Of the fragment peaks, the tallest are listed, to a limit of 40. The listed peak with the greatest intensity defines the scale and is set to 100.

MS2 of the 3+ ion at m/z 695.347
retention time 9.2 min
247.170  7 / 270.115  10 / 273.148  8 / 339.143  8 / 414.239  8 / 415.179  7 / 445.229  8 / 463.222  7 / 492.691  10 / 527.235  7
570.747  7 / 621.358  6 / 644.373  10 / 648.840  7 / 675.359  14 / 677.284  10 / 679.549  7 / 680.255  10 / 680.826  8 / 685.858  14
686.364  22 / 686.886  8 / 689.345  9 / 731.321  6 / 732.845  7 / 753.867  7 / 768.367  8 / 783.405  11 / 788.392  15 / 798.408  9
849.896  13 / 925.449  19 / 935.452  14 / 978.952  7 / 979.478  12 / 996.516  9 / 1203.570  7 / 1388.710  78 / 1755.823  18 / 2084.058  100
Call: KSLGYAYVNYHNLADAER
Confidence: fairly high, 90%
Competing matches: nothing close
Calculated monoisotopic mass: 2083.0123 Da; Share of listed intensity explained: 21%; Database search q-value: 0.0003; Protein: Polyadenylate-binding protein (PABP, A0A0Z0AZG6); Taxon: Plasmodium berghei; Observed mass: 2083.019 Da
Peak assignments:
247.170  7 ? / 270.115  10 ? / 273.148  8 ? / 339.143  8 ? / 414.239  8 ? / 415.179  7 ? / 445.229  8 ? / 463.222  7 ? / 492.691  10 ? / 527.235  7 ?
570.747  7 ? / 621.358  6 ? / 644.373  10 ? / 648.840  7 ? / 675.359  14 ? / 677.284  10 ? / 679.549  7 ? / 680.255  10 ? / 680.826  8 ? / 685.858  14 ?
686.364  22 ? / 686.886  8 ? / 689.345  9 precursor-18(3+) / 731.321  6 ? / 732.845  7 y12(2+) / 753.867  7 b13-17(2+) / 768.367  8 y13(2+) / 783.405  11 b7 / 788.392  15 y7 / 798.408  9 ?
849.896  13 y14(2+) / 925.449  19 y8 / 935.452  14 ? / 978.952  7 ? / 979.478  12 ? / 996.516  9 b9 / 1203.570  7 ? / 1388.710  78 ? / 1755.823  18 y15 / 2084.058  100 ?

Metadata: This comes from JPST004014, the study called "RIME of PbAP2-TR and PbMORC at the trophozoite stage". The sample originates from Plasmodium berghei. Sample conditions: material: parasites from infected mouse whole blood; time: 12 h post infection (trophozoite stage); extract: anti-GFP chromatin immunoprecipitation (RIME). The sample was digested using trypsin.